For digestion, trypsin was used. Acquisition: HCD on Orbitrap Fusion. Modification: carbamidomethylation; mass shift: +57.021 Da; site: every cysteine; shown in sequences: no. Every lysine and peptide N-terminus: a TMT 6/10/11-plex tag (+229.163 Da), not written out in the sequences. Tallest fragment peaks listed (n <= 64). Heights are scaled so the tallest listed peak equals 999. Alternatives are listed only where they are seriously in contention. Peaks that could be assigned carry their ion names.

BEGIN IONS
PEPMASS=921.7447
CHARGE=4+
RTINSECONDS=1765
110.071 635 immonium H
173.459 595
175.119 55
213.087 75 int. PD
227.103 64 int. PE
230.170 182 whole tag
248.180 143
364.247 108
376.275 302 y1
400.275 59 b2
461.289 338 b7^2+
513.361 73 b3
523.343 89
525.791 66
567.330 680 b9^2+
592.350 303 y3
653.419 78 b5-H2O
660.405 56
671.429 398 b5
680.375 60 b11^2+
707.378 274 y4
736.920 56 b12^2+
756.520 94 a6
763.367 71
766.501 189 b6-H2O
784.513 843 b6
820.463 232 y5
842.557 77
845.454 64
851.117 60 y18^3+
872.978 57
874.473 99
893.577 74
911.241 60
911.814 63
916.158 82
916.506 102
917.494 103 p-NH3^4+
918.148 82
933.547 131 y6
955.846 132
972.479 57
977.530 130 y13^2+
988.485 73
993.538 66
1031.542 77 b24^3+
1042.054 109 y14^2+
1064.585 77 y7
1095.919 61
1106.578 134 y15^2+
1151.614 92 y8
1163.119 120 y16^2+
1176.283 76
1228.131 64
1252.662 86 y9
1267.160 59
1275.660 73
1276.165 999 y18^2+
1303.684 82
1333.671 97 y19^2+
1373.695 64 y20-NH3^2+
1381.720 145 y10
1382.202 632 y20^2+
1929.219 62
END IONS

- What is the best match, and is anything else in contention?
  1) AVLGTIHPDPEIEESKQETSMILDSEK 99%